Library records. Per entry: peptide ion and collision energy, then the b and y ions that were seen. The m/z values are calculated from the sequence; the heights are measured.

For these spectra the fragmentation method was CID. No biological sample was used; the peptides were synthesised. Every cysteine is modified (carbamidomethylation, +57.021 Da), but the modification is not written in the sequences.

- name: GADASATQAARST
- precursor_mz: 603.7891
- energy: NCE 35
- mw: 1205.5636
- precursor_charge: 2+
207.098 17 = y2
244.093 6 = b3
315.130 5 = b4
363.199 64 = y3
403.212 9 = y8 2+
434.236 30 = y4
473.199 16 = b6
482.246 9 = y10 2+
500.744 100 = b11 2+
505.273 31 = y5
539.760 17 = y11 2+
544.260 57 = b12 2+
574.247 33 = b7
575.278 2 = y12 2+
633.331 14 = y6
702.305 22 = b8
734.379 23 = y7
773.342 16 = b9
805.416 8 = y8
844.380 45 = b10
892.448 14 = y9
1000.481 80 = b11
1087.513 11 = b12

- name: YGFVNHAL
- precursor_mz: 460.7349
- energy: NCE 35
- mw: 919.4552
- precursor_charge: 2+
132.102 5 = y1
203.139 23 = y2
221.092 52 = b2
227.624 1 = y4 2+
340.198 14 = y3
350.692 48 = y6 2+
359.669 8 = b6 2+
368.160 66 = b3
379.203 1 = y7 2+
395.188 64 = b7 2+
454.241 59 = y4
467.229 3 = b4
553.309 100 = y5
581.272 3 = b5
700.378 97 = y6
718.331 37 = b6
757.399 53 = y7
789.368 72 = b7

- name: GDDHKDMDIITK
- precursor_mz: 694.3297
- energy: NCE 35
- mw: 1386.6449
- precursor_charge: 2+
248.160 10 = y2
360.702 1 = y6 2+
361.245 9 = y3
418.215 1 = y7 2+
425.142 8 = b4
457.669 9 = b8 2+
474.329 40 = y4
482.263 6 = y8 2+
514.211 7 = b9 2+
550.792 100 = y9 2+
553.237 15 = b5
570.753 3 = b10 2+
589.356 11 = y5
608.306 64 = y10 2+
621.277 12 = b11 2+
665.819 13 = y11 2+
668.263 16 = b6
720.396 10 = y6
799.304 4 = b7
835.423 30 = y7
914.331 31 = b8
963.518 19 = y8
1027.415 12 = b9
1140.499 22 = b10
1241.547 9 = b11

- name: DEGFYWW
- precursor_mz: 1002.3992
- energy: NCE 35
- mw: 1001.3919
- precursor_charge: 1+
302.098 1 = b3
391.176 7 = y2
449.167 5 = b4
554.240 15 = y3
612.230 24 = b5
701.308 2 = y4
758.330 6 = y5
798.309 100 = b6

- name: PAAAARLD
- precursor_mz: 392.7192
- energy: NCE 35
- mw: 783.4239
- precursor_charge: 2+
169.097 30 = b2
240.134 15 = b3
269.658 5 = b6 2+
311.171 8 = b4
326.200 11 = b7 2+
382.208 1 = b5
403.230 4 = y3
474.267 21 = y4
538.310 2 = b6
545.304 30 = y5
616.341 100 = y6
651.394 2 = b7
687.378 32 = y7

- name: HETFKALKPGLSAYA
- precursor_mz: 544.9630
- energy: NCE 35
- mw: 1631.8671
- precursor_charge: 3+
253.118 11 = y2
322.164 1 = b5 2+
357.682 1 = b6 2+
368.156 3 = b3
414.224 3 = b7 2+
460.266 3 = y9 2+
478.272 10 = b8 2+
495.785 3 = y10 2+
515.225 56 = b4
524.271 3 = y5
526.798 4 = b9 2+
555.309 1 = b10 2+
559.832 1 = y11 2+
611.851 6 = b11 2+
633.366 4 = y12 2+
643.320 3 = b5
655.367 5 = b12 2+
678.346 4 = y7
690.885 100 = b13 2+
714.357 2 = b6
772.417 59 = b14 2+
827.441 5 = b7

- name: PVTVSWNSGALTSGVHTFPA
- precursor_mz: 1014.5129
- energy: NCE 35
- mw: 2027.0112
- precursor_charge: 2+
298.176 1 = b3
334.176 1 = y3
397.245 7 = b4
484.277 4 = b5
550.790 2 = y11 2+
572.283 11 = y5
622.817 3 = y13 2+
670.356 5 = b6
679.839 1 = y14 2+
728.373 12 = y7
772.878 6 = y15 2+
784.399 7 = b7
797.405 26 = b16 2+
815.405 22 = y8
816.394 11 = y16 2+
847.928 40 = b17 2+
871.431 15 = b8
916.452 26 = y9
921.463 100 = b18 2+
928.452 7 = b9
965.987 14 = y19 2+
969.989 84 = b19 2+
999.489 13 = b10
1029.536 12 = y10
1100.573 7 = y11
1112.573 10 = b11
1157.595 23 = y12
1213.621 13 = b12
1244.627 26 = y13
1300.653 6 = b13
1357.675 3 = b14
1358.670 32 = y14
1456.743 10 = b15
1544.749 17 = y15
1593.802 5 = b16
1631.781 16 = y16
1694.850 6 = b17
1730.850 3 = y17
1831.897 2 = y18
1841.918 10 = b18

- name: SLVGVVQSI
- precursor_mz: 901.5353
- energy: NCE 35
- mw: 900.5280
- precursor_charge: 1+
300.192 2 = b3
347.193 9 = y3
357.213 8 = b4
446.261 22 = y4
456.282 56 = b5
545.329 4 = y5
555.350 73 = b6
602.351 23 = y6
683.409 71 = b7
701.419 50 = y7
770.441 100 = b8

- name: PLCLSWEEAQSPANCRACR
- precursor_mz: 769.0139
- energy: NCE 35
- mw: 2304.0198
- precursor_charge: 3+
371.175 10 = b3
484.259 5 = b4
502.729 6 = y8 2+
546.245 6 = y9 2+
571.291 4 = b5
610.275 4 = y10 2+
645.793 11 = y11 2+
710.314 15 = y12 2+
757.370 5 = b6
774.836 2 = y13 2+
836.361 3 = y6
867.875 34 = y14 2+
886.413 2 = b7
907.398 1 = y7
911.391 66 = y15 2+
967.933 43 = y16 2+
1015.455 2 = b8
1047.949 100 = y17 2+
1086.492 1 = b9
1104.491 12 = y18 2+
1214.551 2 = b10
1301.583 1 = b11

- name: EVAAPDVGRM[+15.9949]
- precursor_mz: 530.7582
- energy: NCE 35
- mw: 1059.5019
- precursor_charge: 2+
229.118 3 = b2
300.155 5 = b3
345.666 24 = y6 2+
371.193 14 = b4
379.176 11 = y3
381.184 7 = y7 2+
416.703 4 = y8 2+
478.244 4 = y4
593.271 1 = y5
682.341 2 = b7
690.324 100 = y6
761.361 7 = y7
832.398 15 = y8
895.463 2 = b9

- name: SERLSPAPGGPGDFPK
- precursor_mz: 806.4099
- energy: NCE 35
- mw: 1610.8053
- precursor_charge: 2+
244.166 7 = y2
373.183 9 = b3
391.234 33 = y3
486.267 4 = b4
525.272 3 = b11 2+
563.282 1 = y5
573.299 16 = b5
611.297 2 = b13 2+
660.335 12 = y6
670.352 3 = b6
684.831 3 = b14 2+
698.373 25 = y14 2+
717.357 8 = y7
733.357 5 = b15 2+
741.389 64 = b7
762.894 3 = y15 2+
774.378 11 = y8
838.442 3 = b8
871.431 50 = y9
895.463 7 = b9
942.468 2 = y10
952.485 16 = b10
1039.521 24 = y11
1049.537 1 = b11
1106.559 3 = b12
1126.553 7 = y12
1221.586 100 = b13
1239.637 6 = y13
1368.654 47 = b14